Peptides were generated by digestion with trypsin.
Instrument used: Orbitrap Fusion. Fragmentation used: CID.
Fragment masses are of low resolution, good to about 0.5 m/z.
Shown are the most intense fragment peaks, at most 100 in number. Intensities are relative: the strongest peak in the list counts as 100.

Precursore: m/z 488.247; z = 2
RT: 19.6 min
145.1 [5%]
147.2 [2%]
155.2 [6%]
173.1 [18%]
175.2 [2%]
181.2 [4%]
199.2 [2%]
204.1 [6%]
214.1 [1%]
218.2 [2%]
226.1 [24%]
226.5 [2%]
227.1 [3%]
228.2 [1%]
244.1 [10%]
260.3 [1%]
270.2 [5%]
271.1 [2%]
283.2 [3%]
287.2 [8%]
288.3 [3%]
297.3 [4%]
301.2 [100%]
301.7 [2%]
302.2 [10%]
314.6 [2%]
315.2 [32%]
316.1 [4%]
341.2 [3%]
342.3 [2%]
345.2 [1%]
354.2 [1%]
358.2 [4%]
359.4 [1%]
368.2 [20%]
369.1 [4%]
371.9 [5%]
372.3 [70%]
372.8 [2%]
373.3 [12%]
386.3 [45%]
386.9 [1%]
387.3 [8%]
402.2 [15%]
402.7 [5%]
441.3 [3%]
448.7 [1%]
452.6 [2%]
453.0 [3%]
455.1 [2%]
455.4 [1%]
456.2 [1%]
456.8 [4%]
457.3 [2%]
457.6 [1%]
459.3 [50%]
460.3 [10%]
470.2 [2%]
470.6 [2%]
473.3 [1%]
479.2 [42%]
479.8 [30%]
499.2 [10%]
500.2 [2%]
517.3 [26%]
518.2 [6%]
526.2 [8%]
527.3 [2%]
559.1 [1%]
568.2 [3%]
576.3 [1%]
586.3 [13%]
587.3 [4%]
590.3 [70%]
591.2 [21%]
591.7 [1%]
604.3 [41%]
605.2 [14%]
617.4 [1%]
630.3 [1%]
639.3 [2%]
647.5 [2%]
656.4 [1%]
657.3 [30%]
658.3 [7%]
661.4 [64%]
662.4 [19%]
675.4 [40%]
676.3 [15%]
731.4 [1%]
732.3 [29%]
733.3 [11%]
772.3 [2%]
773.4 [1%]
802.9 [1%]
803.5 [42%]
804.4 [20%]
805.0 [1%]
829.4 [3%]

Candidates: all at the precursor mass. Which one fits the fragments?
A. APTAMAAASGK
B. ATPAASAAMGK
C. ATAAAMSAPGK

Answer: C (ATAAAMSAPGK). b and y ions matched in the spectrum: 7 for A, 11 for B and 20 for C.

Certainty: firm, 99%
Annotated peaks: 145.1 [a2], 147.2 [y1], 155.2 [b2-H2O], 173.1 [b2], 204.1 [y2], 226.1 [b3-H2O], 244.1 [b3], 283.2 [y3-H2O], 287.2 [a4], 297.3 [b4-H2O], 301.2 [y3], 315.2 [b4], 368.2 [b5-H2O], 369.1 [b5-H2O isotope], 372.3 [y4], 386.3 [b5], 402.2 [y9++], 441.3 [y5-H2O], 459.3 [y5], 460.3 [y5 isotope], 479.2 [precursor-H2O++], 499.2 [b6-H2O], 500.2 [b6-H2O isotope], 517.3 [b6], 518.2 [b6 isotope], 586.3 [b7-H2O], 587.3 [b7-H2O isotope], 590.3 [y6], 591.2 [y6 isotope], 604.3 [b7], 605.2 [b7 isotope], 657.3 [b8-H2O], 658.3 [b8-H2O isotope], 661.4 [y7], 662.4 [y7 isotope], 675.4 [b8], 676.3 [b8 isotope], 732.3 [y8], 733.3 [y8 isotope], 772.3 [b9], 773.4 [b9 isotope], 803.5 [y9], 804.4 [y9 isotope], 829.4 [b10]